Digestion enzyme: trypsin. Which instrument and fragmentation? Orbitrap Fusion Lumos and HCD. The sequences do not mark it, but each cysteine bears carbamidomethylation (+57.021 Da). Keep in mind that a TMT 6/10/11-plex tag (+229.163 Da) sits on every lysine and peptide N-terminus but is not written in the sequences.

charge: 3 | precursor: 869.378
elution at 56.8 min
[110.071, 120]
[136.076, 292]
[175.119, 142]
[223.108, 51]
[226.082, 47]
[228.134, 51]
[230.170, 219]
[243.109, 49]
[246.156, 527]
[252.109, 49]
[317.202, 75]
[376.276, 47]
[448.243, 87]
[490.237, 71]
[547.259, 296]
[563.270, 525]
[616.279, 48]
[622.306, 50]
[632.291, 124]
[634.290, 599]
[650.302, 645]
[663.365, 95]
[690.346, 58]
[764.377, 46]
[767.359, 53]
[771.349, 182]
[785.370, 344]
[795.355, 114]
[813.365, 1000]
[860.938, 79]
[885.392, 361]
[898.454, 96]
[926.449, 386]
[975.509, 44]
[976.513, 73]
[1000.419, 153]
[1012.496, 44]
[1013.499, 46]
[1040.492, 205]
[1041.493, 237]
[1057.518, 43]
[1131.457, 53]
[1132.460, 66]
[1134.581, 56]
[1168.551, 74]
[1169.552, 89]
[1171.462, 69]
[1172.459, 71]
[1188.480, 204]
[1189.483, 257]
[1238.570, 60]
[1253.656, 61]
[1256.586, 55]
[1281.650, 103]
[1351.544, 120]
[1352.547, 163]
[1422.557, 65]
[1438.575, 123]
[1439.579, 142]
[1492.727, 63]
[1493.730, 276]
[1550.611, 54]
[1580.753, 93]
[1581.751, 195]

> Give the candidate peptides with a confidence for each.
{"SMDSYLNQSYGMDNHSGGGGGSR": 0.99}

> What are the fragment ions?
imm H at 110.071, imm Y at 136.076, y1 at 175.119, int. LN at 228.134, cleaved tag at 230.170, int. NQ at 243.109, int. NH at 252.109, b1 at 317.202, b2 at 448.243, y6 at 490.237, y7 at 547.259, b3 at 563.270, y8-H2O at 616.279, a4 at 622.306, b4-H2O at 632.291, y8 at 634.290, b4 at 650.302, y9 at 771.349, a5 at 785.370, b5-H2O at 795.355, b5 at 813.365, y10 at 885.392, a6 at 898.454, b6 at 926.449, y11 at 1000.419, a7 at 1012.496, a7 iso1 at 1013.499, b7 at 1040.492, b7 iso1 at 1041.493, y12 at 1131.457, y12 iso1 at 1132.460, b8 at 1168.551, b8 iso1 at 1169.552, y13-NH3 at 1171.462, y13-NH3 iso1 at 1172.459, y13 at 1188.480, y13 iso1 at 1189.483, y14 at 1351.544, y14 iso1 at 1352.547, y15 at 1438.575, y15 iso1 at 1439.579

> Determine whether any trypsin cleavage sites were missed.
Missed cleavages: none.

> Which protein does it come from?
DBIRD complex subunit ZNF326 (ZNF326, Q5BKZ1, Homo sapiens), residues 48 to 70; number of other genes with the same peptide: 1.

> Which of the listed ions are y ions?
y1, y6, y7, y8, y9, y10, y11, y12, y13, y14 and y15.

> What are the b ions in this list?
b1, b2, b3, b4, b5, b6, b7 and b8.